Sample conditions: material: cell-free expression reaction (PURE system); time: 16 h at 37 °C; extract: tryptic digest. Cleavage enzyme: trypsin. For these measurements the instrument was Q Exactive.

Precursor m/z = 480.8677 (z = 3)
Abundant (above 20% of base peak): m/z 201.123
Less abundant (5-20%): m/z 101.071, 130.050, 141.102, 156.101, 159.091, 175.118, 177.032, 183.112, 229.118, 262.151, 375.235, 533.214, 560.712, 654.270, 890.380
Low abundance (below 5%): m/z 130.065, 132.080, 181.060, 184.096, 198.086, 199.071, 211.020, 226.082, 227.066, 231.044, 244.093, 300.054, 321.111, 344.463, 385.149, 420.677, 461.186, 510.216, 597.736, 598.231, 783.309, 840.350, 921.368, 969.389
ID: DIQDWC[Glutathione]ISR (prob. 0.90)
PTMs: glutathionylation on C6 | Elemental formula: C58H89N17O22S2 | Matched intensity: 63% | Backbone bonds with an ion: 6 of 8 | Neutral mass: 1439.581 Da
Peak labels:
ion	m/z
Imm-Q	101.071
Imm-W	159.091
y1	175.118
a2	201.123
b2	229.118
internal QD	244.093
y2	262.151
y3	375.235
y7-H2O^2	597.736
y7-NH3^2	598.231
y8-H2O^2	654.270
y4	783.309
y5	969.389